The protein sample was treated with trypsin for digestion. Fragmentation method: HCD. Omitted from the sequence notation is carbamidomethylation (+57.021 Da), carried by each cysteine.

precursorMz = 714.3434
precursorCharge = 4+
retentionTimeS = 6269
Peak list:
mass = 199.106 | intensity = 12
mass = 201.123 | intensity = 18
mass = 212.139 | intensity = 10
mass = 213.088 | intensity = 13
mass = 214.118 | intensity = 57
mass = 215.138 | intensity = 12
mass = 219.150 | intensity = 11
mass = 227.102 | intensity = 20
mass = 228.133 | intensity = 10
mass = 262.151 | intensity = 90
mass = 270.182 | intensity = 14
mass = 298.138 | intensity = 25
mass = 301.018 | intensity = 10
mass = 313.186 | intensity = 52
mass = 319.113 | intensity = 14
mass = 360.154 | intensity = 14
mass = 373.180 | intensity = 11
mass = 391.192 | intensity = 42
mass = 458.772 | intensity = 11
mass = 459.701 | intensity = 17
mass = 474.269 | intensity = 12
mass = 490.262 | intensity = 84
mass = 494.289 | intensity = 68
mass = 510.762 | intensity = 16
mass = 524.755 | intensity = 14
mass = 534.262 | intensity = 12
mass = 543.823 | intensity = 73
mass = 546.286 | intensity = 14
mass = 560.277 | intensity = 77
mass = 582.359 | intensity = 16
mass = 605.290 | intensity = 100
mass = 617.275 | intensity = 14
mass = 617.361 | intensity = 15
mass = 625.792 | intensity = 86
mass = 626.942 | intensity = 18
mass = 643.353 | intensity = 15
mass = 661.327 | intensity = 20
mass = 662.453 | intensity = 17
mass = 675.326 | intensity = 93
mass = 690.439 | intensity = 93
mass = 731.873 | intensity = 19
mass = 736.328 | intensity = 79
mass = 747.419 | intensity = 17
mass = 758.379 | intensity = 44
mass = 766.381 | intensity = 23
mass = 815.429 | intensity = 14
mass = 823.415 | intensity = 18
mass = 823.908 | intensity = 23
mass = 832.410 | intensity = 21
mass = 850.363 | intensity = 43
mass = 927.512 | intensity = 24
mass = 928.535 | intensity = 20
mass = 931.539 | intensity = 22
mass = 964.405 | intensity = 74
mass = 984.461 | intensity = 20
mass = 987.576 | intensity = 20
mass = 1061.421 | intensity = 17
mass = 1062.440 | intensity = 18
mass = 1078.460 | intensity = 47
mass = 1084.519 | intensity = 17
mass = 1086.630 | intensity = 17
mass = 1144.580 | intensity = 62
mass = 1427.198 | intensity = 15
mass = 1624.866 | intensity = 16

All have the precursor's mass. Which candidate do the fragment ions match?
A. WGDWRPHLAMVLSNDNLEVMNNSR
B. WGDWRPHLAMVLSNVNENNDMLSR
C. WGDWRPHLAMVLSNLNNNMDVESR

The answer is C. Ion types: b and y; matched: 7 for A, 7 for B and 14 for C.

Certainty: very high, 99%
Ions assigned: 201.123 [LS internal] | 228.133 [NL internal] | 262.151 [y2] | 360.154 [y6-NH3^2+] | 373.180 [y3-H2O] | 391.192 [y3] | 459.701 [b7-NH3^2+] | 490.262 [y4] | 524.755 [b8^2+] | 560.277 [b9^2+] | 605.290 [y5] | 617.275 [b10-NH3^2+] | 625.792 [b10^2+] | 675.326 [b11^2+] | 731.873 [b12^2+] | 736.328 [y6] | 766.381 [b13-H2O^2+] | 823.415 [b14-H2O^2+] | 823.908 [b14-NH3^2+] | 832.410 [b14^2+] | 850.363 [y7] | 964.405 [y8] | 1061.421 [y9-NH3] | 1078.460 [y9]